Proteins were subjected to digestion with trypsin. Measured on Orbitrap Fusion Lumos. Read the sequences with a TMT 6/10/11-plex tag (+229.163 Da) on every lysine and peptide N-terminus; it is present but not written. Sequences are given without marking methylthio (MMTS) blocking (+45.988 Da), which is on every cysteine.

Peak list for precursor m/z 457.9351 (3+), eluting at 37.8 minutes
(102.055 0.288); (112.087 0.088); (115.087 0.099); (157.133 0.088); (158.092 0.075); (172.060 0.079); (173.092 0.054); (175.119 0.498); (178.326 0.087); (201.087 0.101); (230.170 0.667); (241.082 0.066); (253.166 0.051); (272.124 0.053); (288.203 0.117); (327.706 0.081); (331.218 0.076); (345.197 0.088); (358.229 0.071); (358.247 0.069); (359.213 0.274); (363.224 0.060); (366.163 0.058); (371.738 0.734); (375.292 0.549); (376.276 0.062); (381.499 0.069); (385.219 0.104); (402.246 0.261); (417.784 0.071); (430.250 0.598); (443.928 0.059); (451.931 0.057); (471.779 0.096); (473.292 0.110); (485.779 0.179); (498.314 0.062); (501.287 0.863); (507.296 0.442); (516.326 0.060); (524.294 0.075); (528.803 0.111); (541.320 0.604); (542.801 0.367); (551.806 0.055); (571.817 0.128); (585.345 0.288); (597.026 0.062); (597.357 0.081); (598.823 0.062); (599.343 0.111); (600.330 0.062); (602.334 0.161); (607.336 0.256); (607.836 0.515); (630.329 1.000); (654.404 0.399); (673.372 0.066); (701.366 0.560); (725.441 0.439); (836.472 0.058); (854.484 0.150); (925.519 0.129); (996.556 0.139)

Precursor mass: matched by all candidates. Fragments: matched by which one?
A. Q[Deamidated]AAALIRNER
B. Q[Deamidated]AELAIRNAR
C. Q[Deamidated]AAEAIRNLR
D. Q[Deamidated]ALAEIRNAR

Pick C, Q[Deamidated]AAEAIRNLR. Matched fragment ions of the b and y series: 7 for A, 6 for B, 14 for C and 6 for D.

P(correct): 99%
Ion assignments:
102.055 immonium E
112.087 immonium R-NH3
158.092 y1-NH3
173.092 int AE-CO
175.119 y1
201.087 int AE
230.170 intact tag
272.124 int AAE
288.203 y2
327.706 y5-NH3^2
331.218 a1
359.213 b1
363.224 y6-NH3^2
371.738 y6^2
385.219 y3-NH3
402.246 y3
430.250 b2
451.931 prec-H2O^3
471.779 y8^2
473.292 a3
485.779 b7^2
501.287 b3
507.296 y9^2
541.320 y4-NH3
542.801 b8^2
599.343 b9^2
602.334 a4
630.329 b4
654.404 y5-NH3
673.372 a5
701.366 b5
725.441 y6-NH3
854.484 y7-NH3
925.519 y8-NH3
996.556 y9-NH3